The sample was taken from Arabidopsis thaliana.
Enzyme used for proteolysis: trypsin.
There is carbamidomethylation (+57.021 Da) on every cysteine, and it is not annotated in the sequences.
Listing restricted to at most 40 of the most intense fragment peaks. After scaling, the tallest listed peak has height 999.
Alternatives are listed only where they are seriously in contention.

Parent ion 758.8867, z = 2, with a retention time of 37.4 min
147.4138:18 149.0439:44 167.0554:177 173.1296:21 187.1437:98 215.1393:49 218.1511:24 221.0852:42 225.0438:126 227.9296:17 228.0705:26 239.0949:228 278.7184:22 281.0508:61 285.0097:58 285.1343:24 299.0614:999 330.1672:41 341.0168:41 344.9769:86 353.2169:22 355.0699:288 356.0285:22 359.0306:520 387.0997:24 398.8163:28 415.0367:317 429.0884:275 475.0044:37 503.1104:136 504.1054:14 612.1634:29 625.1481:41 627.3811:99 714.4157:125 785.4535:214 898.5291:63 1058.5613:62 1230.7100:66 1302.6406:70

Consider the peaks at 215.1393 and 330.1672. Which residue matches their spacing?
The gap equals 115.0279 and corresponds to aspartate (D), which has a residue mass of 115.0269.

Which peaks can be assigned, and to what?
218.1511 is y2 +AK, 627.3811 is y6, 714.4157 is y7 +S, 785.4535 is y8 +A, 898.5291 is y9 +I, 1058.5613 is y10 +C, 1302.6406 is y12 +DE, 215.1393 is b2 +TL, 330.1672 is b3 +D, 187.1437 is a2

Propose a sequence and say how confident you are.
  TLDECIASPAQLAK (99%)

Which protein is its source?
Nuclear pore complex protein NUP1 (NUP1, Q9CAF4), residues 222 to 235; it is shared, with other genes numbering 2.

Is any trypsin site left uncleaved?
Missed cleavages: none.